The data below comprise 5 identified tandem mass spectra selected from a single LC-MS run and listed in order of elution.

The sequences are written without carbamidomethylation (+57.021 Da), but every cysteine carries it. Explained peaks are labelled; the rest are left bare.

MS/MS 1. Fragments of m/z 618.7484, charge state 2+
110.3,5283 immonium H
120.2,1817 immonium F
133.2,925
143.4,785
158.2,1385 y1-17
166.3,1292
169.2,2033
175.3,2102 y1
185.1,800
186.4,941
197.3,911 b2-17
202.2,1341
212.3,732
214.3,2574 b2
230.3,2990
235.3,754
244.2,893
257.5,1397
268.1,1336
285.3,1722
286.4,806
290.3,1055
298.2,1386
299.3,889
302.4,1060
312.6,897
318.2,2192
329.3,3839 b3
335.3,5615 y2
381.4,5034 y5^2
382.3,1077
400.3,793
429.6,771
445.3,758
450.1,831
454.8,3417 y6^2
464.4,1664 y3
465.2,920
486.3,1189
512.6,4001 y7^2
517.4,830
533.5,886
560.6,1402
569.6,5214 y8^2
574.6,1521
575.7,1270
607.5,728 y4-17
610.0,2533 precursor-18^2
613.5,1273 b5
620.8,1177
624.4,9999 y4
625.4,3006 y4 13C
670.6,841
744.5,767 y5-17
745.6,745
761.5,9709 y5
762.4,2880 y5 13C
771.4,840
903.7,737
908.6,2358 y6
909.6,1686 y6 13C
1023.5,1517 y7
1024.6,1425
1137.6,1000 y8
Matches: {"VNDFHCECR": "99%"}

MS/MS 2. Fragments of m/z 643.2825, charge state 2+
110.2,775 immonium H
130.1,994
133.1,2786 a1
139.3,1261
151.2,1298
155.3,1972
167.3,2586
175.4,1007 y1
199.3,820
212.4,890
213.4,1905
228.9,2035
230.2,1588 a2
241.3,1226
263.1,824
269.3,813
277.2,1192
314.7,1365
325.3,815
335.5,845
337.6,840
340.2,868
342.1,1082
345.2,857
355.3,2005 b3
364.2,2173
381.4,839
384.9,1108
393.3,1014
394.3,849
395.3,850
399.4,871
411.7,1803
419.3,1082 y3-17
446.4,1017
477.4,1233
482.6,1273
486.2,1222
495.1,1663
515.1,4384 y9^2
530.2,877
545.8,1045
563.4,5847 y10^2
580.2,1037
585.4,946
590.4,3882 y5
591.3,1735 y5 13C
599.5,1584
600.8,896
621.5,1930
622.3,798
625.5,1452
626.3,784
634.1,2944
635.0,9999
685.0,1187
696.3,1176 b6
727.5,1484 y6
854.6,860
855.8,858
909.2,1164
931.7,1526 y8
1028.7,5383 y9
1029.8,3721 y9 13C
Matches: {"CPPGFHGPTCR": "99%"}

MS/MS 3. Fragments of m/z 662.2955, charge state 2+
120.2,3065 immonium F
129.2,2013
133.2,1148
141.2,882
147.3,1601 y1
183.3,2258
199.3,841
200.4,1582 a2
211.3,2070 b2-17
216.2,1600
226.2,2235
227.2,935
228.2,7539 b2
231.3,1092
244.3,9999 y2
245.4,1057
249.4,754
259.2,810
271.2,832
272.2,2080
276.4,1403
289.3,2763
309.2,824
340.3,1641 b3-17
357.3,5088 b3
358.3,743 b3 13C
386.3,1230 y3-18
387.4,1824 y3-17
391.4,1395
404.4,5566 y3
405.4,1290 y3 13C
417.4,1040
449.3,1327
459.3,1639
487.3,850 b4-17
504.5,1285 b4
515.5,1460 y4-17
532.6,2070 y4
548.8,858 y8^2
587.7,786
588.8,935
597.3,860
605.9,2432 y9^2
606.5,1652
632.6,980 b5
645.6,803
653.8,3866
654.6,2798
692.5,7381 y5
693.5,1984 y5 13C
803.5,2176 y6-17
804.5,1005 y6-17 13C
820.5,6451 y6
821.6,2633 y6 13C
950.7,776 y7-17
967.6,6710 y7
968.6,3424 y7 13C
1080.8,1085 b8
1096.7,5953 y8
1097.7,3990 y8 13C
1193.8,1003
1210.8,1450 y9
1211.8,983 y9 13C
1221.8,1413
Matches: {"INEFQCQCPK": "99%"}

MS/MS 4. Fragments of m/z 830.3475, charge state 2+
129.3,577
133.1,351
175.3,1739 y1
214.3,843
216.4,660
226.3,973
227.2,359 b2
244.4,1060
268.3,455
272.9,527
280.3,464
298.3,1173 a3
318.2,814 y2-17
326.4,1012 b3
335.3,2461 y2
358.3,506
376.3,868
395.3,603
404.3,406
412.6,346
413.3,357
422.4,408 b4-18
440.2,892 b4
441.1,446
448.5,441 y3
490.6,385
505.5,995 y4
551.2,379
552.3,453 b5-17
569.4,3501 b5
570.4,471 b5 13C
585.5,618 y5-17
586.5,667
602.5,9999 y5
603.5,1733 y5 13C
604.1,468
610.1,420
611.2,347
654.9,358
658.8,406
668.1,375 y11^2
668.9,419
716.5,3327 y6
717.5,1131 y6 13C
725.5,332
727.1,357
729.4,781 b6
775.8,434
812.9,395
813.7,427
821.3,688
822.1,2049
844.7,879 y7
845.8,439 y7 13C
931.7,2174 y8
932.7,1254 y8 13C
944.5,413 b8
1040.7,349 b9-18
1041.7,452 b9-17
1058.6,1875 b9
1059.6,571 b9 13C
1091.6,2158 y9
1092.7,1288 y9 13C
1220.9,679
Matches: {"[Gln->pyro-Glu]-QDVNECSQNPGLCR": "99%"}

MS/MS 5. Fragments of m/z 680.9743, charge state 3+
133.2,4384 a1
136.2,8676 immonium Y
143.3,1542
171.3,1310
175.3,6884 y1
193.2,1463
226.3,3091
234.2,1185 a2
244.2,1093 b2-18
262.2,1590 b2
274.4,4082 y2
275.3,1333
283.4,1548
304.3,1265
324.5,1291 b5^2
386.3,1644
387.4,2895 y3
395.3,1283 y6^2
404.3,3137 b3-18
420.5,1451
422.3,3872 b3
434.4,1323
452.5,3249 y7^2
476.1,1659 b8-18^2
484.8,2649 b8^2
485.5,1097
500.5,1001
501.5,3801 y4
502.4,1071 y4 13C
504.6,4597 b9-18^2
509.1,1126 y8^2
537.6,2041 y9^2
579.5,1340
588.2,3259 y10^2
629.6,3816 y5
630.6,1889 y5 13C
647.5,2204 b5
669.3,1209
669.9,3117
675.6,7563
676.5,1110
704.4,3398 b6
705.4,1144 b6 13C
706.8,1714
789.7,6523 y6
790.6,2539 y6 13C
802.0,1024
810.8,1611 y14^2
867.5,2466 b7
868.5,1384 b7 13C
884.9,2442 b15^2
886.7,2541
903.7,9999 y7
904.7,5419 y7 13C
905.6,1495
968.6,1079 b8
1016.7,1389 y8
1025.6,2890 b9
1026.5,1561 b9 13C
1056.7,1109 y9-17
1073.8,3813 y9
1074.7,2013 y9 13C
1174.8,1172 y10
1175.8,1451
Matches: {"CTCPQGYTGLNCQNLVR": "99%"}

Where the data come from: Material from Mus musculus was analysed. Conditions of this sample: genotype: EOGT and FUT1 overexpression. The proteins had been digested by trypsin. The instrument in this experiment was Orbitrap Fusion; ions were fragmented by HCD. Fragment masses are of low resolution, good to about 0.5 m/z.